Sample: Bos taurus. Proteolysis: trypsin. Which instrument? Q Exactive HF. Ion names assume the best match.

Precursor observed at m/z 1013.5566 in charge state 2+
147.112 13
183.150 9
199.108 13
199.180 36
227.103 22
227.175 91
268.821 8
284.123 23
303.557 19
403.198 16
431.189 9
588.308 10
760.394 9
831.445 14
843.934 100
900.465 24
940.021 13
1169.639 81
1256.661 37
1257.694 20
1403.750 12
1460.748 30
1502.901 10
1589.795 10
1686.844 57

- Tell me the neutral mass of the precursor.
  The expression (m/z − 1.00728) × 2 evaluates to 2025.099 Da.

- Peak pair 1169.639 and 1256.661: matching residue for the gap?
  The observed gap, 87.022, agrees with the residue mass of serine (S), 87.032.

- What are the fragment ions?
  147.112  y1 +K
760.394  y6
831.445  y7 +A
1169.639  y10 +PLQ
1256.661  y11 +S
1403.750  y12 +F
1460.748  y13 +G
1589.795  y14 +E
1686.844  y15 +P
843.934  y15²⁺
900.465  y16²⁺ +L
227.175  b2 +IL
199.180  a2
199.108  internal-PE-CO
227.103  internal-PE
284.123  internal-PEG
431.189  internal-PEGF

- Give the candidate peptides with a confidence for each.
    ILLPEGFSPLQALEELEK, probability 99%